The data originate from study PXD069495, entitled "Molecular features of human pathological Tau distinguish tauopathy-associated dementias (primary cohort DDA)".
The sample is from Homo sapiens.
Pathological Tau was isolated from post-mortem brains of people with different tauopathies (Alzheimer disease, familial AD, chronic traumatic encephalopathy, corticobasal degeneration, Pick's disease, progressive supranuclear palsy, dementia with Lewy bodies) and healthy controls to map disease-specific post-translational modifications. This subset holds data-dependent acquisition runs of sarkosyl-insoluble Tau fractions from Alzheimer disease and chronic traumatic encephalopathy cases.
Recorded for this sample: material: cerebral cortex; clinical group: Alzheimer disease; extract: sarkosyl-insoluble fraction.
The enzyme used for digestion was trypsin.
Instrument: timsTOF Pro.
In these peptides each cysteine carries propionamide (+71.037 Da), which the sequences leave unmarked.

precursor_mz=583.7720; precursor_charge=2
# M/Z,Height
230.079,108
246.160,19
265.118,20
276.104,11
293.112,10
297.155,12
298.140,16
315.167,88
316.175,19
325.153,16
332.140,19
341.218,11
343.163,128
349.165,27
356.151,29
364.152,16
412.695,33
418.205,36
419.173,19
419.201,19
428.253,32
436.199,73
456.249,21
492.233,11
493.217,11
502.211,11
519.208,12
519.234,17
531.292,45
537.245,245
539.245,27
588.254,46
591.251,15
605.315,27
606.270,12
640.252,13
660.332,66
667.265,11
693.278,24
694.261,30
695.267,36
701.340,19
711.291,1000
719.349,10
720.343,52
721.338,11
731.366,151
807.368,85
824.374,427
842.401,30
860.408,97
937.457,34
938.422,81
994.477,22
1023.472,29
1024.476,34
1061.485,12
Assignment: DGGLICTSCR, 99%
Elemental formula: C45H79N15O17S2
Precursor error: +6.4 ppm
Share of listed intensity explained: 68%
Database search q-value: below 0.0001
Taxon: Homo sapiens
Measured neutral mass: 1165.529 Da
Annotation:
  230.079 b3
  276.104 int CT
  315.167 a4
  325.153 b4-H2O
  332.140 y2-NH3
  341.218 int GGLI
  343.163 b4
  349.165 y2
  356.151 y5²⁺
  412.695 y6²⁺
  419.173 y3-NH3
  428.253 a5
  436.199 y3
  456.249 b5
  519.234 y4-H2O
  537.245 y4
  693.278 y5-H2O
  694.261 y5-NH3
  711.291 y5
  824.374 y6
  937.457 y7
  994.477 y8
Apparently also in the isolation window: AAYEAELGDAR, charge 2, m/z 583.28; its peaks: y4 418.205, y5 531.292, y6 660.332, y7 731.366, y8 860.408, y9 1023.472